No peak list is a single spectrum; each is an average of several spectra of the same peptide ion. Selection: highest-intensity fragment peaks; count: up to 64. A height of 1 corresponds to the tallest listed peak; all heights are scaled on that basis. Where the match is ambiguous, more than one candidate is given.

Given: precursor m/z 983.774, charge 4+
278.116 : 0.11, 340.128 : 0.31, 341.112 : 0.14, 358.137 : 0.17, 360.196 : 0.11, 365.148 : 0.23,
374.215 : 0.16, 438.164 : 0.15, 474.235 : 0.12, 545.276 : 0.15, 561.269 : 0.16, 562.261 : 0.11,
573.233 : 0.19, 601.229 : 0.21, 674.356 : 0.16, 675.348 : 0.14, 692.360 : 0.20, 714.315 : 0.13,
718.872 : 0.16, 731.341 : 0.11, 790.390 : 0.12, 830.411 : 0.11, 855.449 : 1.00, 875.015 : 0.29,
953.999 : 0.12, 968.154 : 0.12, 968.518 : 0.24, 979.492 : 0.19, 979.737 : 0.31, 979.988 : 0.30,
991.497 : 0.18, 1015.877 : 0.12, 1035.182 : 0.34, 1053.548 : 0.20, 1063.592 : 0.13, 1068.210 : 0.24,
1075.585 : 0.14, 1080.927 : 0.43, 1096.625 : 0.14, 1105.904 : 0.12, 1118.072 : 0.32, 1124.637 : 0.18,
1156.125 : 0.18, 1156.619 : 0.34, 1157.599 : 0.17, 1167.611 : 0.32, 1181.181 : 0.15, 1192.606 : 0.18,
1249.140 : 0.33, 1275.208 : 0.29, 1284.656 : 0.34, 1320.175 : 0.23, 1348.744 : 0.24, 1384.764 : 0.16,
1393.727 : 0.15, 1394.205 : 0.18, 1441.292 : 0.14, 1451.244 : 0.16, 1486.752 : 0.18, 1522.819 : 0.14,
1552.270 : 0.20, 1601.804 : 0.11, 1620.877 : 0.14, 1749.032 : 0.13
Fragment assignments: 360.196 -> y3 | 474.235 -> y4 | 855.449 -> y9 | 968.518 -> y10 | 1096.625 -> y11 | 1749.032 -> y17 | 875.015 -> y17²⁺ | 1124.637 -> y21²⁺ | 1181.181 -> y22²⁺ | 1275.208 -> y24²⁺ | 1348.744 -> y25²⁺ | 1441.292 -> y27²⁺ | 1522.819 -> y28²⁺ | 1620.877 -> y30²⁺ | 1080.927 -> y30³⁺ | 1156.619 -> y32³⁺ | 692.360 -> b6 | 561.269 -> b5-H2O | 562.261 -> b5-NH3 | 674.356 -> b6-H2O | 675.348 -> b6-NH3 | 365.148 -> int SYN | 545.276 -> int PVYNA
Proposed peptide: TISYNLPVYNAFGMIEQEIPKTLNVKIPAGVGNGQR, highly likely
Mods: none | Elemental formula: C177H283N47O52S | Calculated monoisotopic mass: 3931.0666 Da | Matched intensity: 40% | Backbone bonds with an ion: 14 of 35 | Protein match: Curved DNA-binding protein (cbpA, P36659) | Protein positions: 138-173 | Protein's organism: Escherichia coli

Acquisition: The biological material was derived from Escherichia coli. These are HCD spectra.